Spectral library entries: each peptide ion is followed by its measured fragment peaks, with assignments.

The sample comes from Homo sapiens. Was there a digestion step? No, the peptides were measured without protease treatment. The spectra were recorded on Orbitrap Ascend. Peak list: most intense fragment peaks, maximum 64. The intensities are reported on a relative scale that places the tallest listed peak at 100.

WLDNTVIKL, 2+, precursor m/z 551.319
m/z:110.072 relInt:4.2
m/z:120.081 relInt:37.3
m/z:129.102 relInt:34.5
m/z:130.065 relInt:11.3
m/z:131.082 relInt:4.0
m/z:132.103 relInt:4.5 assignment:y1+
m/z:136.076 relInt:11.8
m/z:137.060 relInt:6.6
m/z:159.092 relInt:42.1 assignment:imm. W
m/z:159.113 relInt:4.9
m/z:166.086 relInt:13.6
m/z:170.060 relInt:22.1
m/z:184.074 relInt:3.9
m/z:187.087 relInt:5.2
m/z:188.071 relInt:4.3
m/z:200.143 relInt:10.3
m/z:207.113 relInt:7.4
m/z:227.155 relInt:6.4
m/z:242.187 relInt:9.6 assignment:y2-H2O+
m/z:255.149 relInt:33.5
m/z:260.197 relInt:28.1 assignment:y2+
m/z:263.154 relInt:12.0
m/z:265.164 relInt:16.7
m/z:267.150 relInt:4.0
m/z:272.176 relInt:46.4 assignment:a2+
m/z:300.172 relInt:7.2 assignment:b2+
m/z:303.146 relInt:6.3
m/z:313.115 relInt:5.5 assignment:int(DNT-H2O)
m/z:331.126 relInt:6.4 assignment:int(DNT)
m/z:361.164 relInt:4.3
m/z:373.282 relInt:7.8 assignment:y3+
m/z:398.171 relInt:5.2
m/z:412.185 relInt:8.8
m/z:430.194 relInt:11.1 assignment:int(DNTV)
m/z:442.170 relInt:5.7
m/z:472.349 relInt:5.2 assignment:y4+
m/z:492.237 relInt:6.1
m/z:513.249 relInt:4.2
m/z:525.268 relInt:6.7
m/z:533.275 relInt:4.8
m/z:542.764 relInt:5.8
m/z:542.809 relInt:16.1 assignment:precursor-NH3++
m/z:543.277 relInt:8.7
m/z:545.273 relInt:5.3
m/z:595.252 relInt:4.7
m/z:613.262 relInt:8.5 assignment:b5-NH3+
m/z:644.344 relInt:5.2
m/z:669.303 relInt:6.8
m/z:687.443 relInt:13.2 assignment:y6+
m/z:694.316 relInt:14.7
m/z:712.331 relInt:13.2 assignment:b6-NH3+
m/z:751.323 relInt:3.7
m/z:782.387 relInt:5.0
m/z:784.454 relInt:8.1 assignment:y7-H2O+
m/z:787.345 relInt:3.9
m/z:802.469 relInt:100.0 assignment:y7+
m/z:807.329 relInt:3.9
m/z:823.365 relInt:5.3
m/z:825.420 relInt:8.8 assignment:b7-NH3+
m/z:897.539 relInt:6.0 assignment:y8-H2O+
m/z:915.552 relInt:54.7 assignment:y8+
m/z:916.458 relInt:7.8
m/z:943.437 relInt:8.7
m/z:953.529 relInt:5.0
Est. probability: 99%

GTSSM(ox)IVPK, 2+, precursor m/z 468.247
m/z:113.071 relInt:9.9
m/z:118.086 relInt:2.5
m/z:129.066 relInt:2.9
m/z:129.102 relInt:12.4 assignment:y1-H2O+
m/z:130.086 relInt:5.9 assignment:y1-NH3+
m/z:141.066 relInt:5.9 assignment:b2-H2O+
m/z:147.076 relInt:2.6
m/z:147.113 relInt:8.6 assignment:y1+
m/z:159.077 relInt:7.0 assignment:b2+
m/z:226.155 relInt:16.4 assignment:y2-H2O+
m/z:228.098 relInt:5.9 assignment:b3-H2O+
m/z:229.118 relInt:6.8
m/z:235.075 relInt:3.2 assignment:int(SM(ox))
m/z:244.166 relInt:100.0 assignment:y2+
m/z:261.155 relInt:19.1
m/z:322.107 relInt:5.8 assignment:int(SSM(ox))
m/z:341.219 relInt:3.9
m/z:343.234 relInt:13.4 assignment:y3+
m/z:348.158 relInt:4.4 assignment:int(SM(ox)I)
m/z:360.196 relInt:3.0 assignment:int(M(ox)IV)
m/z:361.184 relInt:4.4
m/z:389.213 relInt:4.0 assignment:y7++
m/z:389.697 relInt:2.5
m/z:407.196 relInt:3.3
m/z:435.192 relInt:10.1 assignment:int(SSM(ox)I)
m/z:447.228 relInt:3.5 assignment:int(SM(ox)IV)
m/z:456.319 relInt:6.2 assignment:y4+
m/z:470.260 relInt:2.5
m/z:506.266 relInt:4.6
m/z:510.293 relInt:4.2
m/z:516.251 relInt:3.7
m/z:531.278 relInt:2.5
m/z:534.261 relInt:10.9
m/z:537.278 relInt:3.6
m/z:557.238 relInt:4.3
m/z:575.251 relInt:5.8 assignment:b6-H2O+
m/z:603.354 relInt:9.4 assignment:y5+
m/z:610.321 relInt:3.9
m/z:619.391 relInt:7.6
m/z:624.309 relInt:7.0
m/z:626.388 relInt:5.5 assignment:y6-CH4SO+
m/z:628.328 relInt:2.3 assignment:b7-CH4SO+
m/z:629.361 relInt:4.8
m/z:646.323 relInt:2.3
m/z:656.306 relInt:5.8
m/z:664.335 relInt:3.0 assignment:a7+
m/z:674.318 relInt:9.5 assignment:b7-H2O+
m/z:689.348 relInt:3.4
m/z:690.387 relInt:24.6 assignment:y6+
m/z:692.331 relInt:2.3 assignment:b7+
m/z:695.409 relInt:4.0
m/z:713.420 relInt:19.8 assignment:y7-CH4SO+
m/z:716.447 relInt:5.9
m/z:741.396 relInt:11.0
m/z:759.401 relInt:18.7 assignment:y7-H2O+
m/z:777.417 relInt:72.7 assignment:y7+
m/z:818.391 relInt:6.8
m/z:842.444 relInt:7.7
m/z:853.481 relInt:6.1
m/z:899.469 relInt:13.2
m/z:905.369 relInt:5.3
m/z:916.554 relInt:3.6
m/z:917.478 relInt:22.7
m/z:934.570 relInt:5.8
Est. probability: 99%

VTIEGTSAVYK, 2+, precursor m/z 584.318
m/z:120.081 relInt:2.7
m/z:128.107 relInt:7.1
m/z:129.102 relInt:38.4 assignment:y1-H2O+
m/z:130.087 relInt:6.0 assignment:y1-NH3+
m/z:147.113 relInt:8.5 assignment:y1+
m/z:173.129 relInt:11.4 assignment:a2+
m/z:183.113 relInt:3.5 assignment:b2-H2O+
m/z:184.074 relInt:5.1
m/z:187.144 relInt:8.4
m/z:201.124 relInt:9.1 assignment:b2+
m/z:215.139 relInt:6.3
m/z:228.171 relInt:2.4
m/z:243.134 relInt:5.5
m/z:260.198 relInt:13.3
m/z:278.154 relInt:9.2
m/z:285.168 relInt:3.7
m/z:296.198 relInt:9.3 assignment:b3-H2O+
m/z:310.177 relInt:5.7 assignment:y2+
m/z:359.265 relInt:8.2
m/z:370.257 relInt:2.7
m/z:398.252 relInt:6.2
m/z:409.196 relInt:2.9
m/z:467.273 relInt:3.7
m/z:484.261 relInt:2.7 assignment:y9++
m/z:500.273 relInt:2.9 assignment:b5+
m/z:510.241 relInt:2.1
m/z:526.306 relInt:2.9
m/z:534.763 relInt:3.0
m/z:535.204 relInt:2.2
m/z:540.294 relInt:3.7
m/z:551.803 relInt:3.6
m/z:575.305 relInt:5.0
m/z:616.270 relInt:3.7
m/z:658.369 relInt:3.4
m/z:668.363 relInt:4.4 assignment:y6+
m/z:693.331 relInt:2.5
m/z:710.359 relInt:45.0
m/z:725.384 relInt:39.8 assignment:y7+
m/z:729.355 relInt:2.9
m/z:741.405 relInt:7.1
m/z:759.417 relInt:16.9
m/z:770.359 relInt:3.1
m/z:781.431 relInt:2.9
m/z:786.376 relInt:4.3
m/z:808.335 relInt:11.9
m/z:809.427 relInt:38.7
m/z:827.440 relInt:2.2
m/z:836.417 relInt:6.3 assignment:y8-H2O+
m/z:854.427 relInt:59.8 assignment:y8+
m/z:862.467 relInt:8.0
m/z:874.423 relInt:2.5
m/z:879.413 relInt:2.7
m/z:890.459 relInt:29.3
m/z:907.399 relInt:12.6
m/z:955.528 relInt:4.6
m/z:967.512 relInt:46.9 assignment:y9+
m/z:993.504 relInt:10.7
m/z:1001.468 relInt:2.5
m/z:1021.492 relInt:17.0
m/z:1039.517 relInt:3.4
m/z:1068.558 relInt:14.8 assignment:y10+
m/z:1068.618 relInt:100.0
m/z:1150.577 relInt:12.9
m/z:1168.603 relInt:65.8
Est. probability: 99%